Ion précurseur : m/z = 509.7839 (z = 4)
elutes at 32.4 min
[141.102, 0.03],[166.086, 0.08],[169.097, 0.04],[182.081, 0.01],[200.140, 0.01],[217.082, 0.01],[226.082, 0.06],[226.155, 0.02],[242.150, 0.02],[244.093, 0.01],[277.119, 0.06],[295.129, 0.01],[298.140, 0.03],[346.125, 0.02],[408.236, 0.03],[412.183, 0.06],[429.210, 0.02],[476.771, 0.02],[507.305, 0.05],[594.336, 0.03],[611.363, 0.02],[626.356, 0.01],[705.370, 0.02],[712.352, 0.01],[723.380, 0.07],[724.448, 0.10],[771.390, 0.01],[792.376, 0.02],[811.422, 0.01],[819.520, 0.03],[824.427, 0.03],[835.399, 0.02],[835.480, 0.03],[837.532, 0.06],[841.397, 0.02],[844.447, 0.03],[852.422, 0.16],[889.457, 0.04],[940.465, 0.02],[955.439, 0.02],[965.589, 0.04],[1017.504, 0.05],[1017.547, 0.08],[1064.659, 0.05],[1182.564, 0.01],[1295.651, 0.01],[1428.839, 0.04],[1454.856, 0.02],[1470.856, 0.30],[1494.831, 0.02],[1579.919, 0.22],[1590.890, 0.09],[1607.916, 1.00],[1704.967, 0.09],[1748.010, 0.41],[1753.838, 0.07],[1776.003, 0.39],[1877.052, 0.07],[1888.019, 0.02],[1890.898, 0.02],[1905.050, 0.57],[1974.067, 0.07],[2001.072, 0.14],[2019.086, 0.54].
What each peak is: 429.210 [y4], 242.150 [b2 +IQ], 724.448 [b6], 837.532 [b7 +I], 965.589 [b8 +Q], 1064.659 [b9 +V], 1470.856 [b12 +YSR], 1607.916 [b13 +H], 1704.967 [b14 +P], 1776.003 [b15 +A], 1905.050 [b16 +E], 244.093 [y2-NH3], 412.183 [y4-NH3], 792.376 [y7-NH3], 955.439 [y8-NH3], 1182.564 [y10-NH3], 1295.651 [y11-NH3], 811.422 [y14-NH3^2+], 819.520 [b7-H2O], 1590.890 [b13-NH3], 1888.019 [b16-NH3], 1579.919 [a13], 1748.010 [a15], 1877.052 [a16], 141.102 [internal PA-CO], 169.097 [internal PA], 226.155 [internal PK], 298.140 [internal PAE]
Hits: {"IQRTPKIQVYSRHPAEN-[-0.9840]": "firm"}
Molecular formula: C89H146N30O25; Monoisotopic mass: 2035.1075 Da; Error: -0.5 ppm; Bond coverage: 10 of 16; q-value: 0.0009; From protein: Beta-2-microglobulin (B2M, P61769); Position in protein: 21-37; Taxon: Homo sapiens; Residues the ladder does not order: I1-Q2, R3-K6, Y10-R12

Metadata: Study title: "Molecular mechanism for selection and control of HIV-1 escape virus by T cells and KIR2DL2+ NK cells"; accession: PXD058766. Species listed for the study: Homo sapiens and Human immunodeficiency virus 1. Conditions of this sample: strain: CD4.221-C*12:02; material: B lymphoblastoid cells; treatment: HIV-1 NL4-3 PolV472A infection; genotype: virus Pol V472A mutant; time: 3 days post infection; extract: HLA class I peptides (W6/32 immunoprecipitation); fraction: even fraction pool. The workflow contained no protease digestion step. Data acquired on Q Exactive HF.